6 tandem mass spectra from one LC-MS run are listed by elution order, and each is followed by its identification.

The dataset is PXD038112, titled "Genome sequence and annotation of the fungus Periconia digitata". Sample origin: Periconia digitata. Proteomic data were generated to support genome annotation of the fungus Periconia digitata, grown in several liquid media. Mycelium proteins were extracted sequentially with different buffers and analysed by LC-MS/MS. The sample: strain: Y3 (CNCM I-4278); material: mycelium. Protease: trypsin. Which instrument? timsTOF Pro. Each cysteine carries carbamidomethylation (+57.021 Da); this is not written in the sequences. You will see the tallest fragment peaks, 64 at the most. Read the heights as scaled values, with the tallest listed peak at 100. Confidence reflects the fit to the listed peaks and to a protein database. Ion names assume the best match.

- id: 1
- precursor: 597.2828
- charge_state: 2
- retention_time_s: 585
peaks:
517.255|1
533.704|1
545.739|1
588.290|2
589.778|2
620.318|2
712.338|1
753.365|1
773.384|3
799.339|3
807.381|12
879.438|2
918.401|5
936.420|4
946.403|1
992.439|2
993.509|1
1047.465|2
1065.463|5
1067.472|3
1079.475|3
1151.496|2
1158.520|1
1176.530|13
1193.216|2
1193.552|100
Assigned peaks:
b7 799.339
y7 807.381
y8 936.420
b8 946.403
y9 1065.463
parent 1193.552
Best candidate: KEEPAEDFTK, 99%
Modifications: none
Share of listed intensity explained: 71%
Order taken from the database: P4-D7, T9-K10

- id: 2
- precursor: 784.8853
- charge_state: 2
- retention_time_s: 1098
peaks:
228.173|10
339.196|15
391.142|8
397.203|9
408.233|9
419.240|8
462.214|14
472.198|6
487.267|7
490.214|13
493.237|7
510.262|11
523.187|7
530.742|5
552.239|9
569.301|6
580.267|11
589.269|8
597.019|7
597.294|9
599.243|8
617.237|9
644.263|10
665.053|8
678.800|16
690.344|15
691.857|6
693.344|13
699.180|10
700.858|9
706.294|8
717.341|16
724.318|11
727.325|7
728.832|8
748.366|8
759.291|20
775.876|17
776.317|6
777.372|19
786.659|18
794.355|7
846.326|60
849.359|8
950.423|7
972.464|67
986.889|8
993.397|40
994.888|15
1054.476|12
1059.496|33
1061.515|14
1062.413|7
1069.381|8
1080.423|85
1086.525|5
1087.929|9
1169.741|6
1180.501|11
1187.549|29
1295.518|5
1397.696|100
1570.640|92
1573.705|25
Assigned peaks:
b5-NH3 493.237
b5 510.262
a6 569.301
b6-NH3 580.267
b6 597.294
y14-H2O^2 690.344
y7 717.341
parent-H2O^2 775.876
b10-NH3 950.423
y10 972.464
b11 1054.476
y11 1059.496
y12 1187.549
y14 1397.696
Best candidate: GNPLQSPSADSPVSGR, 90%
Modifications: none
Share of listed intensity explained: 32%
Order taken from the database: G1-N2, P3-L4, P7-A9, D10-S11, P12-R16

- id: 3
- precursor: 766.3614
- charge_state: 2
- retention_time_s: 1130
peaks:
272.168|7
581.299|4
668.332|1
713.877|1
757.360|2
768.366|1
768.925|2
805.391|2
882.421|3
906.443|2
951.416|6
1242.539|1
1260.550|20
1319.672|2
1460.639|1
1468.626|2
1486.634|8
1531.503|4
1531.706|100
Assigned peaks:
y2 272.168
y5 581.299
y6 668.332
parent-H2O^2 757.360
y7 805.391
y8 906.443
b8 951.416
b11-H2O 1242.539
b11 1260.550
parent 1531.706
Best candidate: ALYDYTHSPPDPR, 90%
Modifications: none
Share of listed intensity explained: 86%
Order taken from the database: A1-Y5, P9-D11, P12-R13

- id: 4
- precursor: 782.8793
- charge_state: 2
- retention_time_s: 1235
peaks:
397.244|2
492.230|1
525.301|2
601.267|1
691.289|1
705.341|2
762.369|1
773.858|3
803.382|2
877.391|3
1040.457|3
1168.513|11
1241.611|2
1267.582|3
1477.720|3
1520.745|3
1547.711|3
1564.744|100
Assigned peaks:
b4 397.244
y4 492.230
b5 525.301
y6 705.341
y7 762.369
b7 803.382
y8 877.391
y9 1040.457
y10 1168.513
y11 1267.582
y13 1477.720
parent 1564.744
Best candidate: SPLVQYDGNVESTR, 99%
Modifications: none
Share of listed intensity explained: 91%
Order taken from the database: P2-L3, N9-V10, E11-R14

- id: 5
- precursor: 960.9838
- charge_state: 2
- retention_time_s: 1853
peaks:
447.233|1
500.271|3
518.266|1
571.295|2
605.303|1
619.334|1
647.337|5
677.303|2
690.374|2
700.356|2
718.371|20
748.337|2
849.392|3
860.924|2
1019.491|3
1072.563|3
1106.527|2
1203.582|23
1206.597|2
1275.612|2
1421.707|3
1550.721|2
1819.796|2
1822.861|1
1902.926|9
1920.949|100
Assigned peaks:
b5 500.271
b6 647.337
y6 677.303
a7 690.374
b7-H2O 700.356
b7 718.371
y7 748.337
y8 849.392
y17^2 860.924
y10 1019.491
b11 1072.563
y11 1106.527
y12 1203.582
y14 1421.707
y15 1550.721
parent 1920.949
Best candidate: VTGIEFAPSGLTAANDTEK, 90%
Modifications: none
Share of listed intensity explained: 88%
Order taken from the database: V1-T2, G3-I4, G10-L11, A14-K19

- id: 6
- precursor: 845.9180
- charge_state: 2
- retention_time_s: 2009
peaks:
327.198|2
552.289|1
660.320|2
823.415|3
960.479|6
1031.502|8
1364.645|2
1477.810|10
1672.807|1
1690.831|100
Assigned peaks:
b3 327.198
y4 552.289
b6 660.320
y7 823.415
y8 960.479
y9 1031.502
y12 1364.645
parent 1690.831
Best candidate: NVIEGFAHAAEYLEK, 90%
Modifications: none
Share of listed intensity explained: 92%
Order taken from the database: N1-I3, E4-F6, A9-E11, Y12-K15